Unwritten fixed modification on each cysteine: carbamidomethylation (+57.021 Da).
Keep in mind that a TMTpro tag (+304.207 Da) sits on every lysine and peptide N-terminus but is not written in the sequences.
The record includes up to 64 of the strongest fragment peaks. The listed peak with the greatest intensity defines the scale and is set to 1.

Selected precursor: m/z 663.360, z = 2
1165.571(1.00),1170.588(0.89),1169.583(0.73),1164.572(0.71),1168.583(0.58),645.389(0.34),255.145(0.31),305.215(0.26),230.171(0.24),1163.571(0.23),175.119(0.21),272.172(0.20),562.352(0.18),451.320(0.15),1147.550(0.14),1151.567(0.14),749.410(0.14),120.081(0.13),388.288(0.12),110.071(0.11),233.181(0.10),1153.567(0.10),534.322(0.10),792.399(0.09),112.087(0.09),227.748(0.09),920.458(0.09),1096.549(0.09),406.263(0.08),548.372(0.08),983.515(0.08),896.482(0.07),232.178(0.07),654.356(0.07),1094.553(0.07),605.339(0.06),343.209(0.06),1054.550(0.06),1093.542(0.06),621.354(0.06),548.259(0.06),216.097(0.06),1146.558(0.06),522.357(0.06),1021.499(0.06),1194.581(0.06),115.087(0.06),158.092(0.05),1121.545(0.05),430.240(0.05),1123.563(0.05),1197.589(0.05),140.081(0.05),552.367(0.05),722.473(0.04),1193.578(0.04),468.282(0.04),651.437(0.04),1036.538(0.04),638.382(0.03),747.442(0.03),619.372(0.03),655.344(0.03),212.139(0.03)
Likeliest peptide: TQSQFSAPR
Assignment confidence: secure
Next best: -
PTMs: only the fixed ones; Molecular formula: C51[13C]7H93N15[15N]2O18; Monoisotopic mass: 1324.7060 Da; Share of listed intensity explained: 24%; Backbone bonds with an ion: 8 of 8; Protein: Caprin-1 (CAPRIN1, Q14444); Residues the ladder does not order: none
Explained peaks: y1 = 175.119, y2 = 272.172, y3 = 343.209, y4 = 430.240, y7 = 792.399, y8 = 920.458, b1 = 406.263, b2 = 534.322, b3 = 621.354, b4 = 749.410, b5 = 896.482, b6 = 983.515, b7 = 1054.550, y1-NH3 = 158.092, y2-NH3 = 255.145, b7-H2O = 1036.538, precursor-H2O²⁺ = 654.356, R-NH3 immonium = 112.087, F immonium = 120.081, whole tag = 305.215

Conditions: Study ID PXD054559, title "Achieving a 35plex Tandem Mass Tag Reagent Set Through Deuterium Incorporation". Source species: Homo sapiens. Sample details: material: cells. enzyme=trypsin. The peptide ions were fragmented by HCD.